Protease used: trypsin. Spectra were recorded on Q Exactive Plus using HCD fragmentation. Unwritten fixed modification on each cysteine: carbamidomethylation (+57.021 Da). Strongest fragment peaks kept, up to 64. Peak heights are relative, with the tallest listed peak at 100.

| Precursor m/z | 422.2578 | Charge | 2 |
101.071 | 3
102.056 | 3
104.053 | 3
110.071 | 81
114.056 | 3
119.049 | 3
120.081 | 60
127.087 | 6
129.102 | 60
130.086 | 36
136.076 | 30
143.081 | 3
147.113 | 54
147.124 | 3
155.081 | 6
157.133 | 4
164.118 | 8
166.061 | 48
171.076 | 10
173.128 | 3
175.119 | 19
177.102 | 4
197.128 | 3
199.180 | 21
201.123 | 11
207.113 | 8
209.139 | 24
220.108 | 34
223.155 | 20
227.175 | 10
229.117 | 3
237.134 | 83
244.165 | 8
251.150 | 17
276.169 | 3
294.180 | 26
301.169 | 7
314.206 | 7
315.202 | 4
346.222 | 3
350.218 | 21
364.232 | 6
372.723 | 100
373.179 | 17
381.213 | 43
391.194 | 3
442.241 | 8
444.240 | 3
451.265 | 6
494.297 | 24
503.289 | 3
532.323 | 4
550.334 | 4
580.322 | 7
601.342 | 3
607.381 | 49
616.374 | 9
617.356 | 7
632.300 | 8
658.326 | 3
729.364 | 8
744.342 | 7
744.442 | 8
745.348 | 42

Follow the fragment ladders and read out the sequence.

Neutral precursor mass: 842.501 Da, from m/z 422.2578 at charge 2+.

y series read C-terminus first; origin at water plus a proton (19.018):
y1 147.113: +128.095 = K
y2 294.180: +147.067 = F
y3 381.213: +87.033 = S
y4 494.297: +113.084 = L/I
y5 607.381: +113.084 = L/I
y6 744.442: +137.061 = H
Remainder from the last y ion to MH+: 99.07 = V

With a proton (1.007) as the starting point, the b ladder from the N-terminus reads:
b2 237.134: +236.127 = possibly H + V (order not shown)
b3 350.218: +113.084 = L/I
b5 550.334: +200.116 = possibly L/I + S, or T + V (order not shown)
MH+ less water exceeds the last b ion by 275.16, corresponding to possibly F + K (order not shown)

VHIISFK, calculated mass 842.501 Da, is the peptide that was matched. Telling L from I takes more than these masses.

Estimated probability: 99%
Annotated peaks: 147.113 (y1) | 294.180 (y2) | 381.213 (y3) | 494.297 (y4) | 607.381 (y5) | 744.442 (y6) | 372.723 (y6(2+)) | 237.134 (b2) | 350.218 (b3) | 550.334 (b5) | 129.102 (y1-H2O) | 130.086 (y1-NH3) | 276.169 (y2-H2O) | 532.323 (b5-H2O) | 209.139 (a2) | 173.128 (internal IS-CO) | 199.180 (internal II-CO) | 201.123 (internal IS) | 223.155 (internal HI-CO) | 227.175 (internal II) | 251.150 (internal HI) | 314.206 (internal IIS) | 364.232 (internal HII) | 451.265 (internal HIIS) | 110.071 (immonium H) | 120.081 (immonium F)